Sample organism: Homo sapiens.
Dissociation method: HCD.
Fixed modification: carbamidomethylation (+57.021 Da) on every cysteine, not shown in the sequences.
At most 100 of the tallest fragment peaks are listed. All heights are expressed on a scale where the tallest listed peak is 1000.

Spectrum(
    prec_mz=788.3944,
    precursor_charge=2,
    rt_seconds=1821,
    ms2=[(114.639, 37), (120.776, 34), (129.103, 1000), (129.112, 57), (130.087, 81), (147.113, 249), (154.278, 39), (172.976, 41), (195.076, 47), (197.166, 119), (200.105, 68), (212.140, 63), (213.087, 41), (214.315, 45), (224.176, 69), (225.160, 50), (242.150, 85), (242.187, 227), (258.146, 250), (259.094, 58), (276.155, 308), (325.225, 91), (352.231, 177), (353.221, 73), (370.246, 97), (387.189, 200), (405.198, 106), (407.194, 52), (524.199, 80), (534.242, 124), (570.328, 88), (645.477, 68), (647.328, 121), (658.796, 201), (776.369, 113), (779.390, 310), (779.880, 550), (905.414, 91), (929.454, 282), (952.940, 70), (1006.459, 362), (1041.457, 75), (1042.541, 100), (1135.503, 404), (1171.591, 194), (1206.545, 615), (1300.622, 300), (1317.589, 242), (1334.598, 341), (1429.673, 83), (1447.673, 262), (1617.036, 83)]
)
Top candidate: KLQAETEELEEEK
Reliability: confident
Elemental formula: C66H110N16O28 | Calculated mass: 1574.7675 Da | Mass error: +4.2 ppm | Observed mass: 1574.774 Da | Stretches of unproven order: none
Labelled peaks: 129.103 y1-H2O; 130.087 y1-NH3; 147.113 y1; 200.105 internal QA; 224.176 b2-H2O; 225.160 b2-NH3; 242.150 internal LQ; 242.187 b2; 258.146 y2-H2O; 259.094 internal EE; 276.155 y2; 352.231 b3-H2O; 353.221 b3-NH3; 370.246 b3; 387.189 y3-H2O; 405.198 y3; 534.242 y4; 570.328 b5; 647.328 y5; 658.796 y11-H2O++; 776.369 y6; 779.390 prec-H2O++; 779.880 prec-NH3++; 905.414 y7; 929.454 b8; 1006.459 y8; 1042.541 b9; 1135.503 y9; 1171.591 b10; 1206.545 y10; 1300.622 b11; 1317.589 y11-NH3; 1334.598 y11; 1429.673 b12; 1447.673 y12